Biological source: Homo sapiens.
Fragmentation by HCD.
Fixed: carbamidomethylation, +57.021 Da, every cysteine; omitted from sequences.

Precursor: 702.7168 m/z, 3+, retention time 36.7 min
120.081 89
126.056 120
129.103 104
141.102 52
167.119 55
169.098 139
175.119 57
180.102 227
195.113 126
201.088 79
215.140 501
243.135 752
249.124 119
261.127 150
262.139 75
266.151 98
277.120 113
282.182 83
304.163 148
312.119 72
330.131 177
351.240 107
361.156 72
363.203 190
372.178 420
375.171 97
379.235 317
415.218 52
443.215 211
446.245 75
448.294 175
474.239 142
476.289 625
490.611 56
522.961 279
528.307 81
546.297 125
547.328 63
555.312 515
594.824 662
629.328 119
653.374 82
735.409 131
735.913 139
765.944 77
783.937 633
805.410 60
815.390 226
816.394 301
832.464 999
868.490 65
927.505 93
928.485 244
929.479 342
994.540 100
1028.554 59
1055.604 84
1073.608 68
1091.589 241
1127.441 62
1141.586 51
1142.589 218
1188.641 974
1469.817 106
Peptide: LEEAPPPALPPPPRPVADKD, probability 99%
Mods: none
Formula: C96H152N24O29
Mass error: +6.1 ppm
Intensity explained: 63%
Backbone bonds with an ion: 10 of 19
From protein: Muscarinic acetylcholine receptor M4 (CHRM4, P08173)
Residues: 272-291
Organism: Homo sapiens
Precursor neutral mass: 2105.129 Da
Residues the ladder does not order: L1-E2, P7-A8, P12-D18, K19-D20
Marked peaks: 141.10 (internal AP-CO); 167.12 (internal PP-CO); 169.10 (internal AP); 195.11 (internal PP); 201.09 (internal EA); 215.14 (a2); 243.14 (b2); 262.14 (y2); 266.15 (internal APP); 282.18 (internal PAL); 312.12 (internal EEA-H2O); 330.13 (internal EEA); 363.20 (internal APPP); 372.18 (b3); 379.24 (internal PPAL); 415.22 (a4); 443.22 (b4); 476.29 (internal PPPAL); 546.30 (y10++); 594.82 (y11++); 735.41 (y14++); 735.91 (y14++ isotope); 783.94 (y15++); 805.41 (b8); 832.46 (y16++); 994.54 (y9); 1091.59 (y10); 1188.64 (y11); 1469.82 (y14)